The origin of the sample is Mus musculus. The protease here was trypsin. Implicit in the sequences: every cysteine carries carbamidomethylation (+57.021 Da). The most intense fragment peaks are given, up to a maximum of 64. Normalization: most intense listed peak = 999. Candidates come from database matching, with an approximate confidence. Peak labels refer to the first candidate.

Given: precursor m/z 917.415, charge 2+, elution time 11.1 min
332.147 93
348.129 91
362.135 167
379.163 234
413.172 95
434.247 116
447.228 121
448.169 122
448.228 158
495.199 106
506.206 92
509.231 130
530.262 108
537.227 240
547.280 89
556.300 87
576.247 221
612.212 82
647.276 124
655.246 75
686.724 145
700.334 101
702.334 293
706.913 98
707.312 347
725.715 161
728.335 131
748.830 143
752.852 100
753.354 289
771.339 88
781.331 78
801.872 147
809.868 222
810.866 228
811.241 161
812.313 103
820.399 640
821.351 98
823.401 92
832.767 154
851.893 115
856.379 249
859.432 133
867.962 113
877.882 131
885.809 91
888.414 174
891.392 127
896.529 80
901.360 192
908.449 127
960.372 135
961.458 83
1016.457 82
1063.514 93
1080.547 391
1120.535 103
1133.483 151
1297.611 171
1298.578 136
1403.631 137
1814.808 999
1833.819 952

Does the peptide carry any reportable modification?
No.

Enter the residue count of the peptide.
Length: 16 residues.

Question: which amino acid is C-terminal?
K = lysine.

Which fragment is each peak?
547.28 = y5+, 707.31 = y6+ +C, 820.40 = y7+ +L, 1080.55 = y9+ +FL, 1297.61 = y11+ +GC, 728.34 = y13++ +GT, 809.87 = y14++ +Y, 379.16 = b3+ +NTY, 537.23 = b5+ +GT, 901.36 = b8+ +GCF, 530.26 = y5-NH3+, 1063.51 = y9-NH3+, 851.89 = y15-NH3++, 362.14 = b3-NH3+, 576.25 = b6-H2O+, 509.23 = a5+, 1833.82 = p+

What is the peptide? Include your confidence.
NTYGTGCFLLCNTGQK - very high, 99%